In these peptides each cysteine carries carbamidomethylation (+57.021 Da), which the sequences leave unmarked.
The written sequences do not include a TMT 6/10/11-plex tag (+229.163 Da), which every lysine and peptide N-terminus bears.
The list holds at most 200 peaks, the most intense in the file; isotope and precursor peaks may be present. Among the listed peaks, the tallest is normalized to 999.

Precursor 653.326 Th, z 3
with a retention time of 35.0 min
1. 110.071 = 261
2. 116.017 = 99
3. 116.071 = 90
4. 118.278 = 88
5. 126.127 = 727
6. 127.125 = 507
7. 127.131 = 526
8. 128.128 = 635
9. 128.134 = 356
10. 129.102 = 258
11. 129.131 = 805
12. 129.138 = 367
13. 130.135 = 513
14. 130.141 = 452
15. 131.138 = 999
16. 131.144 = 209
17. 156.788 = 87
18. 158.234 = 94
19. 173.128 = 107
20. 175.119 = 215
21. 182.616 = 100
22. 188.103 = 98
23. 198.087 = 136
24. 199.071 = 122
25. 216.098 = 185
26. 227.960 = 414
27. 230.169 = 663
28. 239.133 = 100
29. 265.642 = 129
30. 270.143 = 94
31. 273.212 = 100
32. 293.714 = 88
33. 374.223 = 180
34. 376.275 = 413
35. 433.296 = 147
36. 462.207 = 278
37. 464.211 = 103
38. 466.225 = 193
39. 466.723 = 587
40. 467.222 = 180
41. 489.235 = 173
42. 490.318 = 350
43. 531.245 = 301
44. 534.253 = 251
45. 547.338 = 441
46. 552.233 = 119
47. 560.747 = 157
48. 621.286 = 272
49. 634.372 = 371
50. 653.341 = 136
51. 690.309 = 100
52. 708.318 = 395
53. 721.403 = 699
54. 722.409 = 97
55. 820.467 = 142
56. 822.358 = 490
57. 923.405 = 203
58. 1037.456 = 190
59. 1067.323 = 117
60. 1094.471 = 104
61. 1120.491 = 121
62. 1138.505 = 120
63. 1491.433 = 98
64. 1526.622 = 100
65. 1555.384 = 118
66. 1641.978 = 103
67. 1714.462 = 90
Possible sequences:
1. SGCSSNTNTVSSGGGK - 0.99
Share of listed intensity explained: 69%; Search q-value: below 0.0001; Source protein: Smoke alarm, isoform D (smal, R9PY37); Protein's organism: Drosophila melanogaster
Explained peaks: 131.138 is tag reporter, 129.131 is tag reporter, 126.127 is tag reporter, 721.403 is y6+, 230.169 is whole tag, 128.128 is tag reporter, 127.131 is tag reporter, 130.135 is tag reporter, 127.125 is tag reporter, 822.358 is b6+, 130.141 is tag reporter, 547.338 is y4+, 376.275 is y1+, 708.318 is b5+, 634.372 is y5+, 129.138 is tag reporter, 128.134 is tag reporter, 490.318 is y3+, 621.286 is b4+, 534.253 is b3+, 131.144 is tag reporter, 923.405 is b7+, 1037.456 is b8+, 216.098 is int. NT, 374.223 is b2+, 433.296 is y2+, 820.467 is y7+, 198.087 is int. NT-H2O, 1120.491 is b9-H2O+, 1138.505 is b9+, 690.309 is b5-H2O+, 188.103 is int. NT-CO, 722.409 is y6+ isotope

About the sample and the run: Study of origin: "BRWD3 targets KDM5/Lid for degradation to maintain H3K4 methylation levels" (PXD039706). Sample species: Drosophila melanogaster. Sample details: material: embryos; time: 18-24 h after egg laying; extract: anti-HA immunoprecipitation; mixed conditions: BRWD3-HA IP and Oregon-R control IP, 3 replicates each. Proteolysis was carried out with trypsin. Recorded with HCD fragmentation (instrument: Orbitrap Fusion).